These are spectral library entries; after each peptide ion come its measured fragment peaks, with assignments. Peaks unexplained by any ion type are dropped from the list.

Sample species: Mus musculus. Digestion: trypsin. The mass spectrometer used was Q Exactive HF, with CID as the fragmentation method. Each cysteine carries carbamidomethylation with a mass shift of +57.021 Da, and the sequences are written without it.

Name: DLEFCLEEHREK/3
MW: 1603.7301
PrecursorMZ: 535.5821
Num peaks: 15
229.12 3 b2
294.17 3 internal HR
308.10 5 internal FC
405.20 3 y6-H2O²⁺
550.76 16 y8²⁺
569.31 11 y4
624.29 21 y9²⁺
698.36 21 y5
809.39 3 y6-H2O
827.41 18 y6
1100.51 35 y8
1229.57 11 y9-H2O
1247.58 41 y9
1358.62 34 y10-H2O
1376.63 100 y10
Estimated confidence: almost certain, 99%